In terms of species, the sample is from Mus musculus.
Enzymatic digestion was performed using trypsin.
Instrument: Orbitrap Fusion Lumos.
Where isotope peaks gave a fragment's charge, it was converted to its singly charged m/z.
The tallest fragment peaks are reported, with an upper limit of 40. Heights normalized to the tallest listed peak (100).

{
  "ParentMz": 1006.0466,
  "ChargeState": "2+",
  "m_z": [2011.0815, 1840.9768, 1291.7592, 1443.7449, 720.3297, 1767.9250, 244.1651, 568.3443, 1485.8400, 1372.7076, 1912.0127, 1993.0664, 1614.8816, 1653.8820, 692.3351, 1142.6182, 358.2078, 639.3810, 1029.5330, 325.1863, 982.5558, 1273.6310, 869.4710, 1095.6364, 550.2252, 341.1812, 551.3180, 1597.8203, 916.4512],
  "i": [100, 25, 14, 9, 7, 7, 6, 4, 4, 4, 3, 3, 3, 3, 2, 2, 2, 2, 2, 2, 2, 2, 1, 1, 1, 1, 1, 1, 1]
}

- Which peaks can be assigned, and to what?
  y2 at 244.17; PLN internal at 325.19; y3-NH3 at 341.18; y3 at 358.21; PEEH(cam) internal at 550.23; y5-NH3 at 551.32; y5 at 568.34; y6 at 639.38; a6 at 692.34; b6 at 720.33; y8 at 869.47; b8 at 916.45; y9 at 982.56; b9 at 1029.53; y10 at 1095.64; b10 at 1142.62; y12 at 1291.76; b12 at 1372.71; b13 at 1443.74; y13 at 1485.84; y14 at 1614.88; b15 at 1653.88; b16 at 1767.93; y16 at 1840.98; y17 at 1912.01; precursor at 2011.08

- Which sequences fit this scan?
  VAPEEH(cam)PVLLTEAPLNPK
Certainty: fairly high

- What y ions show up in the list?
  y2, y3, y5, y6, y8, y9, y10, y12, y13, y14, y16 and y17.

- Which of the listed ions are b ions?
  b6, b8, b9, b10, b12, b13, b15 and b16.

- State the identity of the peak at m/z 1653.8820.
  Identity of m/z 1653.8820: b15 - the first 15 residues (VAPEEHPVLLTEAPL), charge 1+.

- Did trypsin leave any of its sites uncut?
  No missed cleavages.